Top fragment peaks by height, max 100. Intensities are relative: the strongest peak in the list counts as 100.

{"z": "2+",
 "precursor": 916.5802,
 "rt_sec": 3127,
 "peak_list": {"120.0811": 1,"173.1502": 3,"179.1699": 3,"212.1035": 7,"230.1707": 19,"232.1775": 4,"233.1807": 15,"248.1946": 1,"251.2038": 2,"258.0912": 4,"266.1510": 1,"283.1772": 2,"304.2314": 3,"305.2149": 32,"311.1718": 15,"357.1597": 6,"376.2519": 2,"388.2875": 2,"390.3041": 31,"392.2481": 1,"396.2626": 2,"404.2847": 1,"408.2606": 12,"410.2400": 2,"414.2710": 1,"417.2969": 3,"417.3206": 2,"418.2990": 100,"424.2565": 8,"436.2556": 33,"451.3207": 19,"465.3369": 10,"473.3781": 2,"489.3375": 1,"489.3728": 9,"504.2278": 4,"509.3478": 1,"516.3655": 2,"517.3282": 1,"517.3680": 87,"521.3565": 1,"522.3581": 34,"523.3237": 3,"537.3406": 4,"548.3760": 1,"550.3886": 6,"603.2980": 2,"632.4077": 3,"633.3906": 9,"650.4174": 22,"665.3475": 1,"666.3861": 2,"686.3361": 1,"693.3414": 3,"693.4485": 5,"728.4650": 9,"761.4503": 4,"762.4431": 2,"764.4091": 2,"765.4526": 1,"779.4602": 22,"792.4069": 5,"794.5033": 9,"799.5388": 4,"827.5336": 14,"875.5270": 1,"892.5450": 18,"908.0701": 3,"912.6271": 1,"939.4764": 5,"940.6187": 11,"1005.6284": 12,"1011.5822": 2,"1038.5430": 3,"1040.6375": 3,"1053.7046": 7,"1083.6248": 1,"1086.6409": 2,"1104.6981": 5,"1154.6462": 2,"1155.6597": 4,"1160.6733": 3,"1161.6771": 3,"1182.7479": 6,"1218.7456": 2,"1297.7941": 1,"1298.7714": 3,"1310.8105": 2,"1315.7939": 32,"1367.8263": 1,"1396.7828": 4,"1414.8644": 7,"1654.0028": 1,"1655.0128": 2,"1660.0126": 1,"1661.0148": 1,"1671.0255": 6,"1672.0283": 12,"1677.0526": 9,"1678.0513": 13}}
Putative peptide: no reliable match

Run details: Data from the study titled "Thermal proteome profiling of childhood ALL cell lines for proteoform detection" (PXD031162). The sample is from Homo sapiens. Recorded for this sample: material: cells; health: childhood B cell precursor acute lymphoblastic leukemia; extract: soluble protein after heat treatment; fraction: 56. Proteins were cut into peptides with trypsin. Which instrument and fragmentation? Q Exactive HF and HCD.